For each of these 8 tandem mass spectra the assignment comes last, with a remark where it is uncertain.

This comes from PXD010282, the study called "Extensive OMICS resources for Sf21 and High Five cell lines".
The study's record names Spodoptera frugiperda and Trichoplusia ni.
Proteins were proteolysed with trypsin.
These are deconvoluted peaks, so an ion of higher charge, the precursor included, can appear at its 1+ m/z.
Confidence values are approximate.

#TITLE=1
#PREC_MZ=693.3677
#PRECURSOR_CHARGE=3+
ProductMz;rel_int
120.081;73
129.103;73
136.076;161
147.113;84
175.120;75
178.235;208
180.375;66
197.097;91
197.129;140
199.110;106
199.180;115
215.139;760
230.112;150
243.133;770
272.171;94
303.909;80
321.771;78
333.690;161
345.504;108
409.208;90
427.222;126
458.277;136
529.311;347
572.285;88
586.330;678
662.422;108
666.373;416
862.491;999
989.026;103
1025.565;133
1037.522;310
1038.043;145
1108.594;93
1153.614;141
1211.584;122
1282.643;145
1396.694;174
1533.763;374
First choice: no reliable match
Measured neutral mass: 2077.081 Da

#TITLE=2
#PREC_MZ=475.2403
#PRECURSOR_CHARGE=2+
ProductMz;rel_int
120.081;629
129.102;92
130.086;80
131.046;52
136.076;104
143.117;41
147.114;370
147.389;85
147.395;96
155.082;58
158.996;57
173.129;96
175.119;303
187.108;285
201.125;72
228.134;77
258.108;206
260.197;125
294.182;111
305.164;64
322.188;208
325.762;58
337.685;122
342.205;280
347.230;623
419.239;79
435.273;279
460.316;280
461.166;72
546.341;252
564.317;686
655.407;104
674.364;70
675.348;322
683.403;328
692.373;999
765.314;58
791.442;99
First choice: none found
Measured neutral mass: 948.466 Da

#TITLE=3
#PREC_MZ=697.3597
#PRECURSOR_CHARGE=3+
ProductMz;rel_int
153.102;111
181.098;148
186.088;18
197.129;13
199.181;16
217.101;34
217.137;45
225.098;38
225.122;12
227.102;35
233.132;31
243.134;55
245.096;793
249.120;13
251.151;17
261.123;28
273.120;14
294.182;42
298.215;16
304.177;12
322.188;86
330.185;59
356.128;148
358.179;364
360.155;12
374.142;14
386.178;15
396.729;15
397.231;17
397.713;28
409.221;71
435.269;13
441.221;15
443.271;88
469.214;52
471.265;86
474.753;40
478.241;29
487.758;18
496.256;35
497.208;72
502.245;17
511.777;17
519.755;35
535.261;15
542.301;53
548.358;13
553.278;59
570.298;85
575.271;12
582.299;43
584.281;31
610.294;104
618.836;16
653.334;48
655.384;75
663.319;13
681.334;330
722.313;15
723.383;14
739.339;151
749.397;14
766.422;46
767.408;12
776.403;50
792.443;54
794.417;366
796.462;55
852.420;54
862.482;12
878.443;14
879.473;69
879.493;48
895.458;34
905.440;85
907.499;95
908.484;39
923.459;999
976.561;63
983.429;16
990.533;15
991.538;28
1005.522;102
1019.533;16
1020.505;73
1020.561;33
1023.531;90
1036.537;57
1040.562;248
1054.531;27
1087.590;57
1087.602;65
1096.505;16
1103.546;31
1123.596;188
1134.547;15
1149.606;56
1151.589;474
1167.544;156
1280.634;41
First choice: not identified
Measured neutral mass: 2089.057 Da

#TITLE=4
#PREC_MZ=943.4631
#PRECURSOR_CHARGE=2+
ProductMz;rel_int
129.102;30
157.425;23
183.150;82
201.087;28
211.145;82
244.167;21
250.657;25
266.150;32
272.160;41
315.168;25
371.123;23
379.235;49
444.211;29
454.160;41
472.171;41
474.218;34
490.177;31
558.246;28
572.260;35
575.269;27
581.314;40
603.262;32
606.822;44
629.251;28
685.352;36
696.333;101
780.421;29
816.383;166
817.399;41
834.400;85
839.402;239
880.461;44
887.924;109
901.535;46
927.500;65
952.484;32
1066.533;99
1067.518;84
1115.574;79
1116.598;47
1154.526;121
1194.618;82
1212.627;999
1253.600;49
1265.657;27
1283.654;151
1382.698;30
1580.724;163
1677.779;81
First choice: no peptide assigned
Measured neutral mass: 1884.912 Da

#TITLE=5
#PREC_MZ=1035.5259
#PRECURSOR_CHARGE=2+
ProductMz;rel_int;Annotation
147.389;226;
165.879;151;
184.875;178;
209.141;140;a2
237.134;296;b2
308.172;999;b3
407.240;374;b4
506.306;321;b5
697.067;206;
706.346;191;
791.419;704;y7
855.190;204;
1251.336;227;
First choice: VHAVVGVLGDDTDPMVSVMK isolated at M+1
Posterior probability: 90%
Chemical formula: C89H149N23O29S2
Explained intensity: 67%
Measured neutral mass: 2069.037 Da (M+1 peak)

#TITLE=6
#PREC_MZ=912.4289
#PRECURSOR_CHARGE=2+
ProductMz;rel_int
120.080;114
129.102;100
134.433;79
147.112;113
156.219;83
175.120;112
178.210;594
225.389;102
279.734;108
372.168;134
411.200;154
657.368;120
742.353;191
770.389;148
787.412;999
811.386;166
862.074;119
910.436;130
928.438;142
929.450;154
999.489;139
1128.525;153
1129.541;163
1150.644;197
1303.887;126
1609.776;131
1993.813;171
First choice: no reliable match
Measured neutral mass: 1822.843 Da

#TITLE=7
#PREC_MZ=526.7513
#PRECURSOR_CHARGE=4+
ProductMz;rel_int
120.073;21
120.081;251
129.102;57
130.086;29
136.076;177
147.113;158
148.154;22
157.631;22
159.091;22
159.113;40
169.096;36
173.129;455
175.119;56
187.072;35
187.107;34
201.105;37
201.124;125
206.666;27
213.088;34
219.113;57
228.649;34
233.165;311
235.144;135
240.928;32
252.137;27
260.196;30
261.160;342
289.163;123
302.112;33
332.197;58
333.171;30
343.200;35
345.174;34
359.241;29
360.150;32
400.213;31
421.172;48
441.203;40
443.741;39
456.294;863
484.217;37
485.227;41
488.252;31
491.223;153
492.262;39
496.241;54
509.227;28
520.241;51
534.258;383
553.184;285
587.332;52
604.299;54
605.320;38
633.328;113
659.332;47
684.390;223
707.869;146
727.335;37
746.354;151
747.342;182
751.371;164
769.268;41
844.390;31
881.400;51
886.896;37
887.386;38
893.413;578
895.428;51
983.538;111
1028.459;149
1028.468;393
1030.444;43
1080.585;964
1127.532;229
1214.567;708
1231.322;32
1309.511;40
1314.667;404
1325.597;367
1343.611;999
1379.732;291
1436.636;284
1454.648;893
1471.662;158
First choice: unknown
Measured neutral mass: 2102.976 Da

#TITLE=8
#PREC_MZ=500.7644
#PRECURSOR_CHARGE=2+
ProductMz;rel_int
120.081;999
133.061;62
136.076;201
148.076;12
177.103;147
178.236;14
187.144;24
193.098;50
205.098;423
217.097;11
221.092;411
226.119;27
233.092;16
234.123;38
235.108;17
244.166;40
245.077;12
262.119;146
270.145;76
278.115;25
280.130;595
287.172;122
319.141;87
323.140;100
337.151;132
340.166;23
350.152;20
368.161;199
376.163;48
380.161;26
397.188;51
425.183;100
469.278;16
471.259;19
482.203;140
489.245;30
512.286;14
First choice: unassigned
Measured neutral mass: 999.514 Da